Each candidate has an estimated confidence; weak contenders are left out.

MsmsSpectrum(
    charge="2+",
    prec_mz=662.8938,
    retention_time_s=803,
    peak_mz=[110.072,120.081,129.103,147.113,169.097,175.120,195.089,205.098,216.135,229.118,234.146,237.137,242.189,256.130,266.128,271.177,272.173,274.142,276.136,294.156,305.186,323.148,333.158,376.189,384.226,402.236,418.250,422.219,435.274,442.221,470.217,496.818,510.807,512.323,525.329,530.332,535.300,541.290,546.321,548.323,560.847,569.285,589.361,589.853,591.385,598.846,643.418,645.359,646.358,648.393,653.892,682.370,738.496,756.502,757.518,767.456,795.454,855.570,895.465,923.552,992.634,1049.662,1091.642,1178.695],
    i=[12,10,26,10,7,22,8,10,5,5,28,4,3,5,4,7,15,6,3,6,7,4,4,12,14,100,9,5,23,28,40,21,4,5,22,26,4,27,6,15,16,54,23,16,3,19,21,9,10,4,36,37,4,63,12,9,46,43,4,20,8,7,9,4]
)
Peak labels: 110.07 H immonium; 120.08 F immonium; 129.10 y1-H2O; 147.11 y1; 169.10 internal PA; 195.09 internal GH; 205.10 b2; 216.14 y2-H2O; 234.15 y2; 237.14 internal HV; 242.19 internal LK; 256.13 internal PAS; 266.13 internal AGH; 276.14 b3; 294.16 internal GHV; 305.19 y3; 323.15 internal GAGH; 333.16 b4; 384.23 y4-H2O; 402.24 y4; 442.22 a5; 470.22 b5; 496.82 y9++; 510.81 b10++; 512.32 y5-H2O; 525.33 y10++; 530.33 y5; 541.29 a6; 546.32 b11++; 560.85 y11++; 569.29 b6; 589.36 y12++; 643.42 y6; 653.89 parent-H2O++; 682.37 b7; 738.50 y7-H2O; 756.50 y7; 767.46 a8; 795.45 b8; 855.57 y8; 923.55 b9; 992.63 y9; 1049.66 y10; 1091.64 b11
Peptide candidates:
1. FGAGHVLLKPASK - 99%
PTMs: none
Calculated monoisotopic mass: 1323.7663 Da
Error: +5.1 ppm
Bonds covered: 12 of 12
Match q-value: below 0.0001
Species: Nitratidesulfovibrio vulgaris

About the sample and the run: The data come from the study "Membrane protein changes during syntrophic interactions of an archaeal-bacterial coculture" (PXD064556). The study's record names Nitratidesulfovibrio vulgaris str. Hildenborough and Methanococcus maripaludis S2. Sample details: material: whole cells; medium: CCMA medium, anaerobic, 37 °C; time: stationary phase. Peptides were generated by digestion with trypsin. Instrument: Orbitrap Exploris 480, HCD.